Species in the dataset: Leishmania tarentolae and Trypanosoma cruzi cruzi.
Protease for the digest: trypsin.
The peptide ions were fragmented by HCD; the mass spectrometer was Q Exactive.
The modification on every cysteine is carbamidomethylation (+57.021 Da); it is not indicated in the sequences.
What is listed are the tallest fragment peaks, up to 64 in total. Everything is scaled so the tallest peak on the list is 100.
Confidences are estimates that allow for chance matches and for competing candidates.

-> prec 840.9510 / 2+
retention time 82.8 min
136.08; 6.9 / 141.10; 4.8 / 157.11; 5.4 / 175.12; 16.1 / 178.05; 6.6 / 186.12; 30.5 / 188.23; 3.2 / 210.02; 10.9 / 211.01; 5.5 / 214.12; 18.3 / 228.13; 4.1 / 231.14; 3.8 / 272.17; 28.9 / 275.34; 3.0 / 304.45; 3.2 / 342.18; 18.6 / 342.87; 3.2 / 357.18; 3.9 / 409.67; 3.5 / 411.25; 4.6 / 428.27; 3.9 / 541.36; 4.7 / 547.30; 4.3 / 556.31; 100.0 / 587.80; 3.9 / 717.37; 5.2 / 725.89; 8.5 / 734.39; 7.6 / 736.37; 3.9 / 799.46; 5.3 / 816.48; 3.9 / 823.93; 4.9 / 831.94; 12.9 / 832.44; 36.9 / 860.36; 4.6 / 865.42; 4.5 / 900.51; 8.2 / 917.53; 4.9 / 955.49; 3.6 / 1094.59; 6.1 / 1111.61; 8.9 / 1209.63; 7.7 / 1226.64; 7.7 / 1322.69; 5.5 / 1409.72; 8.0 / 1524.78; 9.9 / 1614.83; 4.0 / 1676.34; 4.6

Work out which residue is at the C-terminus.
Arginine (R).

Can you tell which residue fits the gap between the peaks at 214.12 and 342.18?
The gap is 128.06, which matches glutamine (Q), residue mass 128.06.

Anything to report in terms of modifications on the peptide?
No, nothing to report.

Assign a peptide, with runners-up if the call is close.
NVQLDGHTFQLRPR (confidence 0.99)

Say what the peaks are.
y1 (175.12), y2 (272.17), y3 (428.27), y4 (541.36), y6 (816.48), y7 (917.53), y9 (1111.61), y9++ (556.31), y10 (1226.64), y12++ (734.39), b2 (214.12), b3 (342.18), b8 (865.42), b12 (1409.72), y1-H2O (157.11), y3-NH3 (411.25), y6-NH3 (799.46), y7-NH3 (900.51), y9-NH3 (1094.59), y9-H2O++ (547.30), y10-NH3 (1209.63), y11-NH3 (1322.69), y12-NH3++ (725.89), a2 (186.12), parent-H2O++ (831.94), parent-NH3++ (832.44), VQ internal (228.13), QLD internal (357.18)